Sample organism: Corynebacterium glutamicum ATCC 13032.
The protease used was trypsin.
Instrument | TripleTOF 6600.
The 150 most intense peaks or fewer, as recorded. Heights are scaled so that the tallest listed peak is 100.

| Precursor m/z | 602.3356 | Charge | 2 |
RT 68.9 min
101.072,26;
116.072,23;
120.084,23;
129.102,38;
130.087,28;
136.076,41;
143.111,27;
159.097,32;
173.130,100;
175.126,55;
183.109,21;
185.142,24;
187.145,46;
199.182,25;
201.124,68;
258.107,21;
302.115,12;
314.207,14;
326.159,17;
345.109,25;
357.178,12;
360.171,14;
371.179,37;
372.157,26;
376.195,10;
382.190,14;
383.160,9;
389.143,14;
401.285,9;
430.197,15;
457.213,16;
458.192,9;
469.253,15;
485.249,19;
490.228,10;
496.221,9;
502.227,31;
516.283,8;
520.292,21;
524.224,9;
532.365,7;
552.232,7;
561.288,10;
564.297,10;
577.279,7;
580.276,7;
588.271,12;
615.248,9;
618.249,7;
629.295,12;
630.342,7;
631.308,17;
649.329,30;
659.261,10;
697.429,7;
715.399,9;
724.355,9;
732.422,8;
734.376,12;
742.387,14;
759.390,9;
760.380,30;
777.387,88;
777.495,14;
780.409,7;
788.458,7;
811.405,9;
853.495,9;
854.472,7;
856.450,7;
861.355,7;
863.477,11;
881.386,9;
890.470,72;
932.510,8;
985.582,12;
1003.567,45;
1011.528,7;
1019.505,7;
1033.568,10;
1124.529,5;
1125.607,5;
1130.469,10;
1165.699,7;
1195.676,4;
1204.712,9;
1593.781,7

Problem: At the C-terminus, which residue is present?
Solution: Arginine (R)

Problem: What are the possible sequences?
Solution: TVLIQEMITR (0.90)

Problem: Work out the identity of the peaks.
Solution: 101.072 (Imm-Q) | 173.130 (a2+) | 183.109 (b2-H2O+) | 201.124 (b2+) | 314.207 (b3+) | 520.292 (y4+) | 649.329 (y5+) | 759.390 (y6-H2O+) | 760.380 (y6-NH3+) | 777.387 (y6+) | 890.470 (y7+) | 1003.567 (y8+)